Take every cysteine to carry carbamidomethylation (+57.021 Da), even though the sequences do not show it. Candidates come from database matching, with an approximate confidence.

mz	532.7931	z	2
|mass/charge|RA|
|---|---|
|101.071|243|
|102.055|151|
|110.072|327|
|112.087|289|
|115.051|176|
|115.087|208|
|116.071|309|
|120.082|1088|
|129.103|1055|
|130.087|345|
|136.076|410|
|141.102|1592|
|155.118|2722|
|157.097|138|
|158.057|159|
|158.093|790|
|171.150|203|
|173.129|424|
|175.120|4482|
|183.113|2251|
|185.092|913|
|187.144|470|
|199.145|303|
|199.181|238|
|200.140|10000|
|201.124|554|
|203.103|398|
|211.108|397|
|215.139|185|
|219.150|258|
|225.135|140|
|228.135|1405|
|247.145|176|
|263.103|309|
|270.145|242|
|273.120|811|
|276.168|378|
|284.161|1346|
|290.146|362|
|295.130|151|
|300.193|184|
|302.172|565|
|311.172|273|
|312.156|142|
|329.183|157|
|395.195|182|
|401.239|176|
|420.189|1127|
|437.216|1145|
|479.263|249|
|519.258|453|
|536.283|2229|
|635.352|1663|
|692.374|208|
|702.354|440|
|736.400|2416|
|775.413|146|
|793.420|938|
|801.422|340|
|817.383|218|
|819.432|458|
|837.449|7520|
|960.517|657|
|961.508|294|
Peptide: NITTVVFDR
Estimated probability: 99%
Alternatives: none
Modified residues: none; Error: +5.1 ppm; Intensity explained: 78%; Observed mass: 1063.572 Da
Fragment ions:
imm. R-NH3 112.087
imm. F 120.082
y1-NH3 158.093
internal-VV-CO 171.150
internal-TV-CO 173.129
y1 175.120
internal-TV-H2O 183.113
internal-TT-H2O 185.092
internal-IT-CO 187.144
internal-VV 199.145
a2 200.140
internal-TV 201.124
internal-TT 203.103
b2-NH3 211.108
internal-IT 215.139
internal-VF-CO 219.150
b2 228.135
internal-VF 247.145
internal-FD 263.103
y2-NH3 273.120
internal-TTV-H2O 284.161
y2 290.146
internal-TVV 300.193
internal-TTV 302.172
b3-H2O 311.172
b3-NH3 312.156
b3 329.183
internal-TTVV 401.239
y3-NH3 420.189
y3 437.216
y4-NH3 519.258
y4 536.283
y5 635.352
y6 736.400
y7-H2O 819.432
y7 837.449

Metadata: Conditions of this sample: material: cell pellet. Proteins were subjected to digestion with trypsin. Mass spectrometer used: Q Exactive.